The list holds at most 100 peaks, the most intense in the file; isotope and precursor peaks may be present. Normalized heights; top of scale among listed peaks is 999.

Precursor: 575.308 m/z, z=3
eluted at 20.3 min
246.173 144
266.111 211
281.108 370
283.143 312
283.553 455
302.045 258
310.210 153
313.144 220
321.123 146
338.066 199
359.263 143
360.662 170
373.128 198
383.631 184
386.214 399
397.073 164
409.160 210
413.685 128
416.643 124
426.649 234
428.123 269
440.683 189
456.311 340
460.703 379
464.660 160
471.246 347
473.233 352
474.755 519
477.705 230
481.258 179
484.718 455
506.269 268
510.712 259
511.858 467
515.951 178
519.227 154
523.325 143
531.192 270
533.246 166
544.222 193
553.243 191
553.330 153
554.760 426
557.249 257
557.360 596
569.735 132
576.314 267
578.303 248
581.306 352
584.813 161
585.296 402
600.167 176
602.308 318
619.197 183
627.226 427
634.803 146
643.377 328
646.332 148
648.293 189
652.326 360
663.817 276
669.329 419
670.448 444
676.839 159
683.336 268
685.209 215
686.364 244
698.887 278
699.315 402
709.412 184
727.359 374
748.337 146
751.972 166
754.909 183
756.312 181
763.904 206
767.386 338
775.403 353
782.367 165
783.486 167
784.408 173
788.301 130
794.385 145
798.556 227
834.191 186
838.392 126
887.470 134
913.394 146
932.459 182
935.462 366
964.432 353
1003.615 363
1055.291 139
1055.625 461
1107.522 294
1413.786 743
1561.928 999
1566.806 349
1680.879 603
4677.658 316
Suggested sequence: YFEKTQEQLTPLVK
Confidence in the match: uncertain, 50%
Other contenders: another sequence or form [uncertain, 50%]
Identified fragments:
359.263 → y3
456.311 → y4
557.360 → y5
670.448 → y6
1055.625 → y9
1413.786 → y12
669.329 → b5
634.803 → b10²⁺
683.336 → b11²⁺
698.887 → y12-NH3²⁺
519.227 → b8-NH3²⁺
283.143 → a2

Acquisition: Material from Sus scrofa domesticus was analysed. Sample conditions: material: wound fluid from dressing; time: 24 hours post infection (day 1); extract: endogenous peptides (30 kDa filtrate). Proteolysis was carried out with trypsin. Instrument | timsTOF HT.